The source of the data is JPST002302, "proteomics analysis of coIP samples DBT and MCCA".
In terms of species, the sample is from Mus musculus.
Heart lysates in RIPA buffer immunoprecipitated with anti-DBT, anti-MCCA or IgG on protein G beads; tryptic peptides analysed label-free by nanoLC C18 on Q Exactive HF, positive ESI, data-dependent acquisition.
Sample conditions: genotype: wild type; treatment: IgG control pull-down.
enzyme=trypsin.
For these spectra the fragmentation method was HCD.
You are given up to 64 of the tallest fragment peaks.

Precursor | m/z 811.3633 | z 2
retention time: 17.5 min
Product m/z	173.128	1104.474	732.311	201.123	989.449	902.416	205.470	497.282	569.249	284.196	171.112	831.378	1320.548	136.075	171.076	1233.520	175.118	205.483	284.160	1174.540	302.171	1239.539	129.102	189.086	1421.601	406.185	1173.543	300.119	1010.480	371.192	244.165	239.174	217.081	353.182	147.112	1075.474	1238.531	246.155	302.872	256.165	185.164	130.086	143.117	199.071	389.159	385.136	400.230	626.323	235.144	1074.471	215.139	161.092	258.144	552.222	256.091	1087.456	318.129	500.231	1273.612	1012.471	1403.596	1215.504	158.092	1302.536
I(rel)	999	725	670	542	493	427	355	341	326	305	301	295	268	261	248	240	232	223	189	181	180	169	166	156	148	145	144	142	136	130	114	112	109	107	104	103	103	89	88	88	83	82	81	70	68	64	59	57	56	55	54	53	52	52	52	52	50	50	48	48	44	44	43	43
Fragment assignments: -
Suggested sequence: not identified